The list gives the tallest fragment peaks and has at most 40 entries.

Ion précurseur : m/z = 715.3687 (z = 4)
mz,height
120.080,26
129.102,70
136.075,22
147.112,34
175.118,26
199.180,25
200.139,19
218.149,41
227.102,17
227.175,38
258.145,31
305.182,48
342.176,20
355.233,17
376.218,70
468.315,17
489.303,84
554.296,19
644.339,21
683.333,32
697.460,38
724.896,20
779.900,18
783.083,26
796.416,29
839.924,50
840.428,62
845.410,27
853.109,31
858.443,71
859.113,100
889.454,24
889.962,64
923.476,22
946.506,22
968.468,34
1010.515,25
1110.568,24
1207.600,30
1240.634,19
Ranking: {"DGLPEKAQEIVDDLKFHFNTTIEAK": "fairly high"}
Calculated monoisotopic mass: 2857.4498 Da | Explained intensity: 44% | Bond coverage: 11 of 24 | Protein match: Glycine--tRNA ligase (glyQS, A0A2G8IB27) | Residues: 422-446
Marked peaks: 120.08 -> immonium F, 129.10 -> y1-H2O, 147.11 -> y1, 200.14 -> y2-H2O, 218.15 -> y2, 258.15 -> a3, 683.33 -> internal PEKAQE, 724.90 -> y12^2, 783.08 -> y20^3, 839.92 -> y14^2, 840.43 -> y14^2 iso1, 858.44 -> y22^3, 889.45 -> y15^2, 923.48 -> y8, 968.47 -> b9, 1010.52 -> y17^2, 1207.60 -> y10

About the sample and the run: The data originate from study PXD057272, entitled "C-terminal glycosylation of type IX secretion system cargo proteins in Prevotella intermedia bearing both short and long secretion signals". Species of origin: Prevotella intermedia ATCC 25611 = DSM 20706. Conditions of this sample: strain: ATCC 25611; medium: brain-heart infusion and tryptic soy broth with hemin, vitamin K and cysteine; time: 24 h growth. Cleaved with trypsin. Instrument | Orbitrap Fusion Lumos.